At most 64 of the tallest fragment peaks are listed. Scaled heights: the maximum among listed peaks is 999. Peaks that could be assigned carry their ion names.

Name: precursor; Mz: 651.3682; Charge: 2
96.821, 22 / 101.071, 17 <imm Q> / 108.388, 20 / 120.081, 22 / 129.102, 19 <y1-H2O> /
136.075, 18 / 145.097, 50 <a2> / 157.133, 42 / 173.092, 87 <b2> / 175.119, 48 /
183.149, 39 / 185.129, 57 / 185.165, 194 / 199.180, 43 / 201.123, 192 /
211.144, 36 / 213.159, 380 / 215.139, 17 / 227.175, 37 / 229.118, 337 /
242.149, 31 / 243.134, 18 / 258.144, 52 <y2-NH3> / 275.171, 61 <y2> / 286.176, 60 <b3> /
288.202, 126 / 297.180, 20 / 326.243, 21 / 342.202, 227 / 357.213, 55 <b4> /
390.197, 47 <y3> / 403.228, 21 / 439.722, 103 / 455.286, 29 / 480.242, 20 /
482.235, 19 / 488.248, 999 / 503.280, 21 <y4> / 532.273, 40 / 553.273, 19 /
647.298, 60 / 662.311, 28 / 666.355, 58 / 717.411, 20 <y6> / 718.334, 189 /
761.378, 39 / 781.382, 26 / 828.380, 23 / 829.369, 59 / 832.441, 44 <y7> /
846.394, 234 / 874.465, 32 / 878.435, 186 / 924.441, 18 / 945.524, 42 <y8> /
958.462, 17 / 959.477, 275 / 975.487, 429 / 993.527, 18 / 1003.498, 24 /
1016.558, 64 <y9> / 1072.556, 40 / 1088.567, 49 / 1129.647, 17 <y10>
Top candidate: TAIAIDTILN[Deamidated]QK
Posterior probability: 85%
Could also be: another sequence or form (confidence 15%)
Calculated mass: 1300.7238 Da
Probable second peptide in the scan: LVIPPDLAYGSR (2+, m/z 650.87): 175.12 [y1], 213.16 [b2], 326.24 [b3], 482.24 [y4], 553.27 [y5], 666.36 [y6], 781.38 [y7], 878.44 [y8], 975.49 [y9], 1088.57 [y10]

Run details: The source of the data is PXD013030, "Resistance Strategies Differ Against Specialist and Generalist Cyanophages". The sample: organism: Synechococcus; treatment: cyanophage infection. Enzyme: trypsin. MS instrument: Q Exactive | fragmentation: HCD.